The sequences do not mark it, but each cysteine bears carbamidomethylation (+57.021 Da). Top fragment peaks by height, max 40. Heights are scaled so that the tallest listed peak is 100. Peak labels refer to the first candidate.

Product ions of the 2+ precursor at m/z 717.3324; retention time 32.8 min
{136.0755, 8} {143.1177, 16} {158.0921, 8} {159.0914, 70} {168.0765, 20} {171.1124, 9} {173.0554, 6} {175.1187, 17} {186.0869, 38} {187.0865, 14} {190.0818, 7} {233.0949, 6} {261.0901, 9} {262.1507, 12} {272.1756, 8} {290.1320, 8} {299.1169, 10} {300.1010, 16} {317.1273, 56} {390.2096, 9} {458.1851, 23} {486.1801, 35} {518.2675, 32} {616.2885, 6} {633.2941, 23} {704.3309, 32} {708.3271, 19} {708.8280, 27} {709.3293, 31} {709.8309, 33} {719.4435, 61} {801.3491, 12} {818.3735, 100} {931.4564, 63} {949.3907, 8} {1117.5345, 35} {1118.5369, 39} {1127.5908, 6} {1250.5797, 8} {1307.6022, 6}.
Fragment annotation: 175.1187 -> y1 +R, 262.1507 -> y2 +S, 390.2096 -> y3 +Q, 518.2675 -> y4 +Q, 633.2941 -> y5 +D, 704.3309 -> y6 +A, 818.3735 -> y7 +N, 931.4564 -> y8 +L, 1117.5345 -> y9 +W, 186.0869 -> b2 +QG, 317.1273 -> b3 +M, 616.2885 -> b5 +WL, 801.3491 -> y7-NH3, 168.0765 -> b2-H2O, 299.1169 -> b3-H2O, 300.1010 -> b3-NH3, 486.1801 -> b4-NH3, 158.0921 -> a2, 708.3271 -> p-H2O++, 159.0914 -> immonium W, 708.8280 -> p-H2O++ isotope, 709.3293 -> p-H2O++ 2nd isotope, 709.8309 -> p-H2O++ 3rd isotope, 1118.5369 -> y9 isotope
ID: QGMWLNADQQSR (99%)
Molecular formula: C59H92N20O20S
Calculated monoisotopic mass: 1432.6517 Da
Mass error: -1.0 ppm
Explained intensity: 78%
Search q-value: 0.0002
Protein match: Aerobic glycerol-3-phosphate dehydrogenase (glpD, P13035)
Residues: 473-484
Neutral mass: 1432.650 Da

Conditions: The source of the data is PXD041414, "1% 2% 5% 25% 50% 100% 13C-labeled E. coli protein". Taxonomy: Escherichia coli. Experimental condition: material: cells; medium: M9 minimal medium with glucose; extract: TCA-acetone protein extract, FASP tryptic digest; treatment: 13C-glucose labelling; dose: 5% 13C atom abundance. The protease here was trypsin. Data were collected with HCD fragmentation on Orbitrap Fusion.